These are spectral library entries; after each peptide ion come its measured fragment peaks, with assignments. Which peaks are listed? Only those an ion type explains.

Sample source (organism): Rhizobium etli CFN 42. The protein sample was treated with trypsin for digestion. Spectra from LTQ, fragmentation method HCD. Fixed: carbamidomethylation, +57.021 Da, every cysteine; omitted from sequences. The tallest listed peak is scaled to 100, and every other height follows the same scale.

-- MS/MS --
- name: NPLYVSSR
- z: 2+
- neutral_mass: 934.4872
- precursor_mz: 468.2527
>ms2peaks
136.0765 [15.3] "imm(Y)"
158.0933 [4.2] "y1-NH3"
175.1199 [24.4] "y1"
183.1501 [16.9] "internal PL-CO"
184.1090 [7.7] "a2"
195.0774 [7.0] "b2-NH3"
211.1452 [9.3] "internal PL"
212.1040 [12.4] "b2"
249.1611 [4.4] "internal LY-CO"
262.1530 [4.6] "y2"
277.1558 [2.8] "internal LY"
307.1785 [7.6] "b3-H2O"
308.1621 [19.2] "b3-NH3"
325.1883 [16.9] "b3"
332.1578 [4.2] "y3-NH3"
349.1848 [37.4] "y3"
374.2089 [3.2] "internal PLY"
411.2312 [13.9] "y7 2+"
448.2537 [46.3] "y4"
611.3176 [100.0] "y5"
724.4023 [32.3] "y6"
821.4593 [3.0] "y7"
Probability: 99%